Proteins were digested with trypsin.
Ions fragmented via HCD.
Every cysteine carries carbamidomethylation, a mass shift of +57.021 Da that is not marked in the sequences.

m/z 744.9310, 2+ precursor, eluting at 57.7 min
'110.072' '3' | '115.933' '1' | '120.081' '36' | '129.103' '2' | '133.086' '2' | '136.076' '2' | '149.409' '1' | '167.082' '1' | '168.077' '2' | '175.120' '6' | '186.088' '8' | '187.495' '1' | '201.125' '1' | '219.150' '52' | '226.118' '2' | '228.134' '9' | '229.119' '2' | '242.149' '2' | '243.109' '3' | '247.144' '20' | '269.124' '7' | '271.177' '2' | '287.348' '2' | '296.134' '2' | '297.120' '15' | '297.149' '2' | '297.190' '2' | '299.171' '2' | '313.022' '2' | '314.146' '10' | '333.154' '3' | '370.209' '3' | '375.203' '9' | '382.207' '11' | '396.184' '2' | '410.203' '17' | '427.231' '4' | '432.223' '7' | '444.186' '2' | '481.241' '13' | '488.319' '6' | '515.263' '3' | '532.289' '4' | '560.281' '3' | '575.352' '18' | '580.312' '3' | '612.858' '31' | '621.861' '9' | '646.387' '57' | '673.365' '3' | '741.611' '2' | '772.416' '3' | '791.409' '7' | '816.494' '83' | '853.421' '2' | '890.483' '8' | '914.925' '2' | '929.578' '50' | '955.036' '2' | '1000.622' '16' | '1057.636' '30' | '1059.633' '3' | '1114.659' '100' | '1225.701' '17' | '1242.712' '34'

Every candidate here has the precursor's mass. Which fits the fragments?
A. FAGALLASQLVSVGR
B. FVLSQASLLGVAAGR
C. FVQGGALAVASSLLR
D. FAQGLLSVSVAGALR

Pick C, FVQGGALAVASSLLR.

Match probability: 0.99
Annotated peaks:
120.081: F immonium
175.120: y1+
186.088: internal-QG
201.125: internal-SL
219.150: a2+
228.134: internal-VQ
242.149: internal-GAL
243.109: internal-QGG
247.144: b2+
271.177: y2-NH3+
299.171: internal-GGAL
314.146: internal-QGGA
375.203: b3+
432.223: b4+
488.319: y4+
532.289: a6+
560.281: b6+
575.352: y5+
612.858: y13-H2O++
621.861: y13++
646.387: y6+
673.365: b7+
816.494: y8+
929.578: y9+
1000.622: y10+
1057.636: y11+
1114.659: y12+
1225.701: y13-NH3+
1242.712: y13+